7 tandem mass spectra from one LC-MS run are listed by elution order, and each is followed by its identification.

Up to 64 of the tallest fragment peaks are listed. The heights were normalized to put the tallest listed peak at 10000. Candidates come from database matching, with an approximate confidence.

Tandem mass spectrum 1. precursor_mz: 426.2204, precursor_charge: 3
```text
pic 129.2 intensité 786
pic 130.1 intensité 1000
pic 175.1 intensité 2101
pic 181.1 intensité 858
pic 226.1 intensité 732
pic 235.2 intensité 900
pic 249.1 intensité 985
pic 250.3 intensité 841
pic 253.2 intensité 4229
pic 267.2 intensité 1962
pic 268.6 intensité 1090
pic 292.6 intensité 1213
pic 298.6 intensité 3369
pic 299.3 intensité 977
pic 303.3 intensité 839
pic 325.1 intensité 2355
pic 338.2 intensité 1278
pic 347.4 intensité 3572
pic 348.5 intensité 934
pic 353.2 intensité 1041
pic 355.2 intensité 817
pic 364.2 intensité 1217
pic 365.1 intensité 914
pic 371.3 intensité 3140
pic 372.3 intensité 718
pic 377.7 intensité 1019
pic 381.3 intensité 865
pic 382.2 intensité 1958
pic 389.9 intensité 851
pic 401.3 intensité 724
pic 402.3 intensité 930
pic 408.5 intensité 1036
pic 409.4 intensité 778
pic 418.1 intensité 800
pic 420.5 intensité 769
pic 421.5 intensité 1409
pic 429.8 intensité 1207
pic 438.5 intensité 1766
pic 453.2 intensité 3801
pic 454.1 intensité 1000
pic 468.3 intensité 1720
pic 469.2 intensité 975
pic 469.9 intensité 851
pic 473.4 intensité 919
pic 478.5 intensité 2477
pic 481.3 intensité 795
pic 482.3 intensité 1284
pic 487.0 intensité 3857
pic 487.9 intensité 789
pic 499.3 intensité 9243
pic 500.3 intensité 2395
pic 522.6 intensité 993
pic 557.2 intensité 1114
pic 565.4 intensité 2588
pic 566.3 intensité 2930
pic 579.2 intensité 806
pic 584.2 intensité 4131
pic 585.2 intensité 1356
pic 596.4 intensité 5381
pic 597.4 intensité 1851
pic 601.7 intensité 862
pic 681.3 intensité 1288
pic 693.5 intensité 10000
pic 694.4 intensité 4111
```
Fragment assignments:
129.2,y1-H2O
130.1,y1-NH3
175.1,a2
235.2,b4²⁺
292.6,b5²⁺
298.6,y5²⁺
303.3,y2
347.4,y6²⁺
389.9,b7²⁺
402.3,y3
420.5,precursor-H2O³⁺
473.4,y8²⁺
481.3,y4-H2O
482.3,y4-NH3
499.3,y4
500.3,y4 M+1
584.2,b5
585.2,b5 M+1
596.4,y5
597.4,y5 M+1
681.3,b6
693.5,y6
694.4,y6 M+1
Putative peptide: MAEHDPPPVRK, very strong
PTMs: none
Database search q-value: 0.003

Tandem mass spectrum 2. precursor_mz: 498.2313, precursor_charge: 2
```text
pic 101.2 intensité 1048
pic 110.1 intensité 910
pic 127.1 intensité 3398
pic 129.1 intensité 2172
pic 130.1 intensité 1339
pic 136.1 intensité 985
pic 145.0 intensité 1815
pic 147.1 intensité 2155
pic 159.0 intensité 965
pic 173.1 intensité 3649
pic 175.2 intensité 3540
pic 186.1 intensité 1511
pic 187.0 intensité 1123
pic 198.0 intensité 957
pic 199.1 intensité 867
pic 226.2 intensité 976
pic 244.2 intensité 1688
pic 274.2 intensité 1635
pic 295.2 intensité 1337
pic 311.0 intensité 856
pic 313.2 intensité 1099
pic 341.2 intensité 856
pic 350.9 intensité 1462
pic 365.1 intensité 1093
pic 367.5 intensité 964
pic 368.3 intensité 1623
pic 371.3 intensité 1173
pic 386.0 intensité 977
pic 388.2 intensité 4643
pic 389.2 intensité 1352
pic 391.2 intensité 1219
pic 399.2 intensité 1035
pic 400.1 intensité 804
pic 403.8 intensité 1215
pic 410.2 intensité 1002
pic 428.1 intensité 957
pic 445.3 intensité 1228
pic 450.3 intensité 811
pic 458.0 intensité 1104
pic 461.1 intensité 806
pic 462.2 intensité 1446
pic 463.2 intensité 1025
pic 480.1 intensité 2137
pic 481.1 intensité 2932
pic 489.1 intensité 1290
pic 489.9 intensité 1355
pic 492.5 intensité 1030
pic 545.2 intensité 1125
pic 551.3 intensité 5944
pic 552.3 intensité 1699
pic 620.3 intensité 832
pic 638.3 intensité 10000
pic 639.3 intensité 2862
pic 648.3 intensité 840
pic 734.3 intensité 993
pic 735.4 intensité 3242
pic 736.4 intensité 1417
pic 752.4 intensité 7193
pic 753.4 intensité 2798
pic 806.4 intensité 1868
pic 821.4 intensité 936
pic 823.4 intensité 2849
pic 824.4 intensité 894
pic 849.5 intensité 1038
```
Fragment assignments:
136.1,Y immonium
145.0,a2
173.1,b2
175.2,y1
226.2,b3-H2O
244.2,b3
274.2,y2
388.2,y3
389.2,y3 M+1
445.3,b5
551.3,y4
552.3,y4 M+1
620.3,y5-H2O
638.3,y5
639.3,y5 M+1
735.4,y6-NH3
736.4,y6-NH3 M+1
752.4,y6
753.4,y6 M+1
806.4,y7-NH3
821.4,b8
823.4,y7
824.4,y7 M+1
Putative peptide: GDANSYNVR, very strong
PTMs: none
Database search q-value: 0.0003

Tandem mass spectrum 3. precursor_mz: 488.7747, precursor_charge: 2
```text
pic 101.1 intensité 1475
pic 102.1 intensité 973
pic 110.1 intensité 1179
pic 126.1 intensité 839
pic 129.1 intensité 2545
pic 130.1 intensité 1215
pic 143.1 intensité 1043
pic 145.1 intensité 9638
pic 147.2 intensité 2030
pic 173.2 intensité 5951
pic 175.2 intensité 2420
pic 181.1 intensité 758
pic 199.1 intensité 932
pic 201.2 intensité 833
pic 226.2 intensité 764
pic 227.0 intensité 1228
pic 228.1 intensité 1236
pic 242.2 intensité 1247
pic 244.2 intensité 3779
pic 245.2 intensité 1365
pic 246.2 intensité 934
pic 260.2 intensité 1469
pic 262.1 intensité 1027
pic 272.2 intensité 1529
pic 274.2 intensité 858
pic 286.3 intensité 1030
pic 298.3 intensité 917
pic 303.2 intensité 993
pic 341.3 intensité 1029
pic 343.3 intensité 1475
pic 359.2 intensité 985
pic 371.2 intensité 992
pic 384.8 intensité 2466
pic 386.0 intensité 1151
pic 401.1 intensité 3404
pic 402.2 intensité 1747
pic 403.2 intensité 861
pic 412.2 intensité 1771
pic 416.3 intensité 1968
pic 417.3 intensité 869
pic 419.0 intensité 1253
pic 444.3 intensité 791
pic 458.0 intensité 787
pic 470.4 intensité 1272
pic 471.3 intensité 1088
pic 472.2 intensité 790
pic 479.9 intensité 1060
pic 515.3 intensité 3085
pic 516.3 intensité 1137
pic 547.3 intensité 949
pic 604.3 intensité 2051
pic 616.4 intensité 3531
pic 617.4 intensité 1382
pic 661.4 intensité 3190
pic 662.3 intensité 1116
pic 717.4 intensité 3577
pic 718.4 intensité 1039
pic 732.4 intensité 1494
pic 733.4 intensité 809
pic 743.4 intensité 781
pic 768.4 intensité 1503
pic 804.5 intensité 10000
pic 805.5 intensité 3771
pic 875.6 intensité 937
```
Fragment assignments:
145.1,a2
173.2,b2
175.2,y1
242.2,b3-H2O
260.2,b3
274.2,y2
343.3,b4-H2O
359.2,y6²⁺
402.2,y3
444.3,b5-H2O
479.9,precursor-H2O²⁺
515.3,y4
516.3,y4 M+1
547.3,a6
616.4,y5
617.4,y5 M+1
717.4,y6
718.4,y6 M+1
804.5,y7
805.5,y7 M+1
875.6,y8
Putative peptide: TASTTLQVR, very strong
PTMs: none
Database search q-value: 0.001

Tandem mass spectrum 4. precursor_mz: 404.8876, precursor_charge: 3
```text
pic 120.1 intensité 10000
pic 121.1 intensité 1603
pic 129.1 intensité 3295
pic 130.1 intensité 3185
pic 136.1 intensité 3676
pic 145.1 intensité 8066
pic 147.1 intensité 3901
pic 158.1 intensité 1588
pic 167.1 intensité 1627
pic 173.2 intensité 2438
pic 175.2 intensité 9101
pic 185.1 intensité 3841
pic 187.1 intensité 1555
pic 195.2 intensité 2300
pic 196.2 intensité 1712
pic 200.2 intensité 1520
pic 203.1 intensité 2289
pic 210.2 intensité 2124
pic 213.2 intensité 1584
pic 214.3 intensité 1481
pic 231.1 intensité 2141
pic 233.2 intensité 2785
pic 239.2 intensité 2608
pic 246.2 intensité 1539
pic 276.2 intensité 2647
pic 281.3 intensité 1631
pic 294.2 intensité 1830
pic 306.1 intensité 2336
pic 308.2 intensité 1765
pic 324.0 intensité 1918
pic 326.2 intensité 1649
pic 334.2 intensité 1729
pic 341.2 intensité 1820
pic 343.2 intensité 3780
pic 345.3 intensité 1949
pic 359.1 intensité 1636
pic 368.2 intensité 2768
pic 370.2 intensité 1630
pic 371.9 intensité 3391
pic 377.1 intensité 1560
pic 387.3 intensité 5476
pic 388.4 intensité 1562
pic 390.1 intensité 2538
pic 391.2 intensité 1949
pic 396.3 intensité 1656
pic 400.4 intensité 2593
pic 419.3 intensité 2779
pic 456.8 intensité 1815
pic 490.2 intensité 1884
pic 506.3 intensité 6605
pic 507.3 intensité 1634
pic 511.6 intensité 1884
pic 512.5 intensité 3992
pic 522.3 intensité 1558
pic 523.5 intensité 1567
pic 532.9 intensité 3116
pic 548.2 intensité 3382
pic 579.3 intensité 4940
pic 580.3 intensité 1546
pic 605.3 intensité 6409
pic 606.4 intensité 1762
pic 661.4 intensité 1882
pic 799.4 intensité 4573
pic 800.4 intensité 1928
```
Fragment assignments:
136.1,Y immonium
145.1,a2
158.1,y1-NH3
173.2,b2
175.2,y1
246.2,y2
326.2,y3-NH3
343.2,y3
371.9,y6²⁺
400.4,y7²⁺
456.8,y8²⁺
506.3,y4
507.3,y4 M+1
605.3,y5
606.4,y5 M+1
799.4,y7
800.4,y7 M+1
Putative peptide: TAQIGHVYPAR, very strong
PTMs: none
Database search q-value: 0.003

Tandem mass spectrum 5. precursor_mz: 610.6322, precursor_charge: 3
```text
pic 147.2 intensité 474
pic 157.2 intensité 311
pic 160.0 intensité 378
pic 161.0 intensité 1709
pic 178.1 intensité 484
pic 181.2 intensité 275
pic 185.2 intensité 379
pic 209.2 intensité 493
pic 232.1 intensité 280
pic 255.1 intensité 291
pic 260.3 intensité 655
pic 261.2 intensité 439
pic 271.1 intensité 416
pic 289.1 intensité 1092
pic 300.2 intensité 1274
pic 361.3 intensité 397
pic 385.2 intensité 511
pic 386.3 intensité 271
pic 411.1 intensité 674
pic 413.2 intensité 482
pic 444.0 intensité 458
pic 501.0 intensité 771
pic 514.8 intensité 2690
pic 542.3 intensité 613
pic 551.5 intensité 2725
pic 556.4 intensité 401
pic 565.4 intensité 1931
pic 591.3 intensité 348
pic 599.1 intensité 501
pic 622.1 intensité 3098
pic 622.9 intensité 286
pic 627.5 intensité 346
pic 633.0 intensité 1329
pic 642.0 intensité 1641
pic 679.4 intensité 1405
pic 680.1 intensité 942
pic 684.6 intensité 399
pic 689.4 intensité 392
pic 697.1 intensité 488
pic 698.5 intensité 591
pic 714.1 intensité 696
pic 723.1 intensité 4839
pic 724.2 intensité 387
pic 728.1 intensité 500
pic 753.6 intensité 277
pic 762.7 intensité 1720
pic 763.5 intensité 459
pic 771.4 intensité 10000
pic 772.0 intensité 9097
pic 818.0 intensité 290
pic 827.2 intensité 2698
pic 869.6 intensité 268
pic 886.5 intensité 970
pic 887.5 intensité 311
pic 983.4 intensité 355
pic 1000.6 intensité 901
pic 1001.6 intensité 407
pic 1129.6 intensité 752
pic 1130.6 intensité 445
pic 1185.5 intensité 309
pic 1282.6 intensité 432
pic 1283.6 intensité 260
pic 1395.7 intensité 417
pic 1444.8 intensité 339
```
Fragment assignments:
147.2,y1
161.0,b2
181.2,y3²⁺
260.3,y2
271.1,b3-H2O
289.1,b3
361.3,y3
444.0,y8²⁺
501.0,y9²⁺
514.8,y14³⁺
551.5,y15-H2O³⁺
565.4,y10²⁺
622.1,y11²⁺
679.4,y12²⁺
723.1,y13²⁺
762.7,y14-H2O²⁺
771.4,y14²⁺
827.2,y15-NH3²⁺
886.5,y8
887.5,y8 M+1
1000.6,y9
1001.6,y9 M+1
1129.6,y10
1130.6,y10 M+1
1444.8,y13
Putative peptide: GCQPSDIENPRGSQTIK, very strong
PTMs: none
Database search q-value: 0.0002

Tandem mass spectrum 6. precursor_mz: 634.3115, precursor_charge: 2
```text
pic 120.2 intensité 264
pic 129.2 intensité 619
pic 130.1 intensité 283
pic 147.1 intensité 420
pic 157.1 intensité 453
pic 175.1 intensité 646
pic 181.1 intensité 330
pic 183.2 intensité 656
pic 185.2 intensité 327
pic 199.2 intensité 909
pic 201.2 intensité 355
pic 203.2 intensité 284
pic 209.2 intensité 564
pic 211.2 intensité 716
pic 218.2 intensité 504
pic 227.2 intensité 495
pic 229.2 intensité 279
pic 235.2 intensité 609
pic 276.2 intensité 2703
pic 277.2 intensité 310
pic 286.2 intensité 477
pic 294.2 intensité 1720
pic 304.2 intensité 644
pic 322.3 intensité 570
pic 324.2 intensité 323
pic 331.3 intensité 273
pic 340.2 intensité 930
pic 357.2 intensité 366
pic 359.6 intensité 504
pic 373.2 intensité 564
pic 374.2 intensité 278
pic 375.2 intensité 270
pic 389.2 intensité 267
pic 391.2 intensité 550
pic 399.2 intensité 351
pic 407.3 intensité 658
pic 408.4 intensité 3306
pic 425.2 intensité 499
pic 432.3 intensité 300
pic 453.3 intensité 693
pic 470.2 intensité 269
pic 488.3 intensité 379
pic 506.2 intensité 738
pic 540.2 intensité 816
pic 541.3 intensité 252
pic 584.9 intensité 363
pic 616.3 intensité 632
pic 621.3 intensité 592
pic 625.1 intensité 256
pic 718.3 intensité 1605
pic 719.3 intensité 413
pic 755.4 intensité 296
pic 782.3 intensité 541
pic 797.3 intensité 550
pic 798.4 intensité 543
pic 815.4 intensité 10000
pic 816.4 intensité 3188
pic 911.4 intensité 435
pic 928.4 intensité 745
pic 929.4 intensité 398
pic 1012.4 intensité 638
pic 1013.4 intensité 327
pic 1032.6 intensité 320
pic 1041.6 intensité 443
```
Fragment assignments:
157.1,y1-H2O
175.1,y1
199.2,a2
209.2,b2-H2O
227.2,b2
276.2,y2
322.3,b3-H2O
340.2,b3
373.2,y3-H2O
391.2,y3
408.4,y7²⁺
425.2,a4
453.3,b4
488.3,y4-H2O
506.2,y4
621.3,y5
718.3,y6
719.3,y6 M+1
797.3,y7-H2O
815.4,y7
816.4,y7 M+1
928.4,y8
929.4,y8 M+1
1041.6,y9
Putative peptide: EPLLPPDDDTR, very strong
PTMs: none
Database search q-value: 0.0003

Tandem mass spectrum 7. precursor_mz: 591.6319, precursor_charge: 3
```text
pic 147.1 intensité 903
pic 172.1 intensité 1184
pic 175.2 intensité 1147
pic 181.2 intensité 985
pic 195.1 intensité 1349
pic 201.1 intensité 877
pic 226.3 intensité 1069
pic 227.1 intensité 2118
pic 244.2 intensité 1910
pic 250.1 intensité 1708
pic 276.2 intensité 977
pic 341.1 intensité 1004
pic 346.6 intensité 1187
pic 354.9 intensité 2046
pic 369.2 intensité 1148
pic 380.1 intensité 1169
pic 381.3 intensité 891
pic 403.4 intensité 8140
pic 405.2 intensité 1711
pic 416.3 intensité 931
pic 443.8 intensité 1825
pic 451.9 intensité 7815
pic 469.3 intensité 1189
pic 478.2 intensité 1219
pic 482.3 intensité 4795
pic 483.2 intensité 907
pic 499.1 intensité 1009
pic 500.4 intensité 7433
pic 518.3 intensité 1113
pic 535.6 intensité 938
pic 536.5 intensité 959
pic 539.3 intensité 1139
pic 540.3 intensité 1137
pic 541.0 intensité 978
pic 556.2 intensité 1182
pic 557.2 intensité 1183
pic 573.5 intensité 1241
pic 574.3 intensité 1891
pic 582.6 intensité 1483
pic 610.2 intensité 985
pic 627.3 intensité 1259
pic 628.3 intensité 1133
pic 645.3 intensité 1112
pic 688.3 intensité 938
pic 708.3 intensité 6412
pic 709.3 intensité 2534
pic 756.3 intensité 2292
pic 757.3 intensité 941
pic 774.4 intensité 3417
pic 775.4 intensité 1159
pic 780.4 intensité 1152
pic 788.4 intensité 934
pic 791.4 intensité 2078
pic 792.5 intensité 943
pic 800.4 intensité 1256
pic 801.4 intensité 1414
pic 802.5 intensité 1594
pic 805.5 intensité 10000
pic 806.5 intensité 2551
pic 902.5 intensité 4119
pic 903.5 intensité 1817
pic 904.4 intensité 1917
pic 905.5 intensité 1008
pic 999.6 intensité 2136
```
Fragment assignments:
341.1,b3-H2O
354.9,y6²⁺
403.4,y7²⁺
451.9,y8²⁺
482.3,y4
483.2,y4 M+1
500.4,y9²⁺
556.2,b5-H2O
574.3,b5
627.3,b6-H2O
645.3,b6
708.3,y6
709.3,y6 M+1
756.3,b7-H2O
757.3,b7-H2O M+1
774.4,b7
775.4,b7 M+1
805.5,y7
806.5,y7 M+1
902.5,y8
903.5,y8 M+1
999.6,y9
Putative peptide: QETQSAEPPPPEPPRI, strong
PTMs: none
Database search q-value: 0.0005

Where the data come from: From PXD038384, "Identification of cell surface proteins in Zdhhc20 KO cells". Species of origin: Mus musculus. Recorded for this sample: material: pancreatic cancer cells; genotype: wild type (parental); extract: cell surface biotinylation enrichment. The peptides result from digestion with trypsin. Instrument used: Orbitrap Fusion Lumos. Fragmentation used: HCD. Fragment tolerance: 0.5 m/z.